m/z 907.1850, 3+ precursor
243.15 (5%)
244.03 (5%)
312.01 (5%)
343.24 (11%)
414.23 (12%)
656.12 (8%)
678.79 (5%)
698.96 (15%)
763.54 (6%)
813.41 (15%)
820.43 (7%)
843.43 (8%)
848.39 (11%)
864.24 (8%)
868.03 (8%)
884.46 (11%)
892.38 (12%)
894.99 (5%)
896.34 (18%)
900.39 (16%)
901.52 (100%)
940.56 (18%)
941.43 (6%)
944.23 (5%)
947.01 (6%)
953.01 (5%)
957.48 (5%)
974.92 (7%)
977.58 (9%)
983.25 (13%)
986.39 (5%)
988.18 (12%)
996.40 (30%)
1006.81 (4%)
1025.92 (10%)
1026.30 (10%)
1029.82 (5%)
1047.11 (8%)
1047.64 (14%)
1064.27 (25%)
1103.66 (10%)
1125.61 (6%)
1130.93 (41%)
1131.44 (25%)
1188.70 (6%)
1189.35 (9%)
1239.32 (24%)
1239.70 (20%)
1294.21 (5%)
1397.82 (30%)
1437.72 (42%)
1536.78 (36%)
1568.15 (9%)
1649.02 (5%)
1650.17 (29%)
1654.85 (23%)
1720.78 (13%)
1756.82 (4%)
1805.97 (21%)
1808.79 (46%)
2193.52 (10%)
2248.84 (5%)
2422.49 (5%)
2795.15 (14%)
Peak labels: 656.12 (y5), 884.46 (y7 +EV), 1437.72 (y12), 1536.78 (y13 +V), 1650.17 (y14 +I), 1720.78 (y15 +A), 996.40 (y18++ +LAS), 1047.11 (y19++ +T), 1103.66 (y20++ +L), 1188.70 (y22++ +GL), 1239.32 (y23++ +T), 243.15 (b2 +IE), 983.25 (b19++), 1130.93 (b22-H2O++), 813.41 (a8), 901.52 (p-H2O+++)
Peptide: IETGLLTLASAIVPNKVDEVSQFFK, very strong, 99%
Modifications: none
Chemical formula: C125H203N29O38
Error: +17.9 ppm
Intensity explained: 42%
From protein: 4Fe-4S dicluster domain-containing protein (dnm_090980, A0A975BWC6)
Residues: 1242-1266
Protein's organism: Desulfonema magnum
Residues the ladder does not order: I1-E2, G4-L5, L8-S10, P14-D18, S21-K25

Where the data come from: The material is from Desulfonema magnum str. Montpellier. Conditions of this sample: material: cells; medium: 4-hydroxybenzoate; extract: whole-cell lysate, in-solution tryptic digest (shotgun). The digest was prepared with trypsin. Instrument for these spectra: Bruker Daltonics amaZon series. MS2 resolution: low (0.5 m/z tolerance).